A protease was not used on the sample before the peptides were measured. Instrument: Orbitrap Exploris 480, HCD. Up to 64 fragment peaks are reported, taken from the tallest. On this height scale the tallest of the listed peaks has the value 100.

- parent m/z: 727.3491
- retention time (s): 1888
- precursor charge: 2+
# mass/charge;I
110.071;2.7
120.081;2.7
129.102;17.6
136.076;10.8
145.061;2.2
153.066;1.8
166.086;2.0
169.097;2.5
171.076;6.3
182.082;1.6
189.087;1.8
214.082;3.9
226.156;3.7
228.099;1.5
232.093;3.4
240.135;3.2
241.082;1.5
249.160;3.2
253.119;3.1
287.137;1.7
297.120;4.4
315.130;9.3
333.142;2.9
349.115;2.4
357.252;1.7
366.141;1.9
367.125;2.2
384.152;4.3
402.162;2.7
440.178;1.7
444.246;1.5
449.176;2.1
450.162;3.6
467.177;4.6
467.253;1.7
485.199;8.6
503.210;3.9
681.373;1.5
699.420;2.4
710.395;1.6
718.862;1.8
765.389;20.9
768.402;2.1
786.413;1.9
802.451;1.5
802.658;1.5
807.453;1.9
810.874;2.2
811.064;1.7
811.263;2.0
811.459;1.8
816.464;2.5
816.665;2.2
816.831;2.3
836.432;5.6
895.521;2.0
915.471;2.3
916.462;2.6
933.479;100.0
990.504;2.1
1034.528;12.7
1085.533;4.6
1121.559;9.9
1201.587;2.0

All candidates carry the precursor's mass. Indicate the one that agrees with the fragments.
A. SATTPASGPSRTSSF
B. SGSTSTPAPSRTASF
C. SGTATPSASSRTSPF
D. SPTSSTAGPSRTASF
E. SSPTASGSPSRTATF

SGSTSTPAPSRTASF (B). Matched b and y ions: 3 for A, 11 for B, 2 for C, 4 for D and 1 for E.

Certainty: near certain
Peaks accounted for: 166.086 = y1, 253.119 = y2, 765.389 = y7, 836.432 = y8, 933.479 = y9, 1034.528 = y10, 1121.559 = y11, 145.061 = b2, 232.093 = b3, 333.142 = b4, 1201.587 = b13, 915.471 = y9-H2O, 916.462 = y9-NH3, 214.082 = b3-H2O, 315.130 = b4-H2O, 402.162 = b5-H2O, 503.210 = b6-H2O, 169.097 = internal PA, 171.076 = internal ST-H2O, 189.087 = internal ST, 120.081 = imm. F